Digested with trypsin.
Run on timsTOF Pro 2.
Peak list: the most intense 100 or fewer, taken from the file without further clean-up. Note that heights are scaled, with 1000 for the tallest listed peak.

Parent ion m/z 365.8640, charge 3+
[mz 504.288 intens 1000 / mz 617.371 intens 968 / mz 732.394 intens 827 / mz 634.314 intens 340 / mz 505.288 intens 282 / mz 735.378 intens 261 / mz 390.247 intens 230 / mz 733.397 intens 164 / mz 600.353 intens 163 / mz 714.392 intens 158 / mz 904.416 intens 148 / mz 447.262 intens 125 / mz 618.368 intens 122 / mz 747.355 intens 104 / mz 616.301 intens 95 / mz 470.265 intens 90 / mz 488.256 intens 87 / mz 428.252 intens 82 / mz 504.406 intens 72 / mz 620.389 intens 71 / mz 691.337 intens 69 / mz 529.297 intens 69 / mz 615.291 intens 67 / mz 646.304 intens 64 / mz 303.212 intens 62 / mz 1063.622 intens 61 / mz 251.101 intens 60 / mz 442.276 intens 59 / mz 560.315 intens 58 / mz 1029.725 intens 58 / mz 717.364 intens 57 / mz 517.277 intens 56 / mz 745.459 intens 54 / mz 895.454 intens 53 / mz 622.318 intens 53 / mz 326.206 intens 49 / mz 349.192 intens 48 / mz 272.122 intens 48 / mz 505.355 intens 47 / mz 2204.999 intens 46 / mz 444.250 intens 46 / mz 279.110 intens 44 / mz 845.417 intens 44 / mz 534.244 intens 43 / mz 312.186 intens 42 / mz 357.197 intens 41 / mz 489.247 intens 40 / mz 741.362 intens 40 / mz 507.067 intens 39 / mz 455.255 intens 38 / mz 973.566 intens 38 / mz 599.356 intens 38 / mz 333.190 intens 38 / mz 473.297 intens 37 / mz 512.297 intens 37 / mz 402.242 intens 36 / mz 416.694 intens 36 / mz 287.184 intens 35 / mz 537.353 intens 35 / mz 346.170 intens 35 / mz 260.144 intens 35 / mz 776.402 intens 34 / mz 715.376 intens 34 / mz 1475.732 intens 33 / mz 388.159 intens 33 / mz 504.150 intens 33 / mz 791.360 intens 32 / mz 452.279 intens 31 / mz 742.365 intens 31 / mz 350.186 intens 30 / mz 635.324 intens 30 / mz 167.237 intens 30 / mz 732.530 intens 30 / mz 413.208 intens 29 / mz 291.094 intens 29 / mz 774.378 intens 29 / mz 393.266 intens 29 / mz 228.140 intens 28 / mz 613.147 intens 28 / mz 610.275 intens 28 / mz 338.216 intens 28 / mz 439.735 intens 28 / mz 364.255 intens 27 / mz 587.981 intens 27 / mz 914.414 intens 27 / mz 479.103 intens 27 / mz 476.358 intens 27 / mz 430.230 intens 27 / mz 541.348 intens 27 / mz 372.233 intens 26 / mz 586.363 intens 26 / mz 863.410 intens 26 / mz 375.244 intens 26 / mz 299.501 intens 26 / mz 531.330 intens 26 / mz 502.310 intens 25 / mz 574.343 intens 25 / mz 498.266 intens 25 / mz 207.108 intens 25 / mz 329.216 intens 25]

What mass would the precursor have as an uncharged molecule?
Evaluating 3 × (m/z − 1.00728) gives 1094.570 Da.

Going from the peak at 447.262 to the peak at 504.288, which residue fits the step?
The gap equals 57.026 and corresponds to glycine (G), which has a residue mass of 57.021.

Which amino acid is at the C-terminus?
The residue is arginine (R).

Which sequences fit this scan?
SLYN[Deamidated]LGGSKR [firm, 99%]

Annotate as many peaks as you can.
303.212: y2 | 346.170: b3-H2O | 372.233: y3-H2O | 390.247: y3 | 430.230: y4-NH3 | 447.262: y4 | 504.288: y5 | 505.288: y5 isotope | 599.356: y6-H2O | 600.353: y6-NH3 | 617.371: y6 | 714.392: y7-H2O | 715.376: y7-NH3 | 732.394: y7 | 733.397: y7 isotope | 895.454: y8

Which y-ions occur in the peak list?
y2, y3, y4, y5, y6, y7 and y8.